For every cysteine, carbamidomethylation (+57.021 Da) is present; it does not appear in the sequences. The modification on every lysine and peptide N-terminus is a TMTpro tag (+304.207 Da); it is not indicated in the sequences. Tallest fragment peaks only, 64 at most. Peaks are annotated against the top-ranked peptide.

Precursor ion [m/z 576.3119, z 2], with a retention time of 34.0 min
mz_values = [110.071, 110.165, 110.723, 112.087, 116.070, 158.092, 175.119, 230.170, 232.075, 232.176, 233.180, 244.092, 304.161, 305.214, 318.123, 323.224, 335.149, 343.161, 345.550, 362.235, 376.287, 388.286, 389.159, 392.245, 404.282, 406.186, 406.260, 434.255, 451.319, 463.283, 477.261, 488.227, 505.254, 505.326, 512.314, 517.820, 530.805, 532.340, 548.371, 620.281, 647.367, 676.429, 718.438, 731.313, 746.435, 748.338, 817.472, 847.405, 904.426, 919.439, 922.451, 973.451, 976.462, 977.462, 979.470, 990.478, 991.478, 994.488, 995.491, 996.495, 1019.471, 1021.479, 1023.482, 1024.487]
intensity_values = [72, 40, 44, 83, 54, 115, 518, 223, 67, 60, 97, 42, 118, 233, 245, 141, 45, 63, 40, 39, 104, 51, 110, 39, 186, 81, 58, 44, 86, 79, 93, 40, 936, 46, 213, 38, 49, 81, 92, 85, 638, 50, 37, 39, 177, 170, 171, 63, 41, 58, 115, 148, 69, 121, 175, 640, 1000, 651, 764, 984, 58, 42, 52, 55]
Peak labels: {"175.119": "y1", "335.149": "y2", "406.186": "y3", "505.254": "y4", "620.281": "y5", "748.338": "y6", "404.282": "b1", "532.340": "b2", "647.367": "b3", "746.435": "b4", "817.472": "b5", "158.092": "y1-17", "318.123": "y2-17", "389.159": "y3-17", "488.227": "y4-17", "731.313": "y6-17", "376.287": "a1", "718.438": "a4", "343.161": "internal QDV", "112.087": "imm R-17", "305.214": "whole tag"}
Hits: {"VQDVACR": "high, 99%"}
Mods: only the fixed ones
Calculated mass: 1150.6089 Da
Cleavages seen: 6 of 6
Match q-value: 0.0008
Precursor neutral mass: 1150.609 Da
Residues the ladder does not order: none

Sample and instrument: The material is from Homo sapiens. Proteins were digested with trypsin. Data were collected with HCD fragmentation on Orbitrap Exploris 480.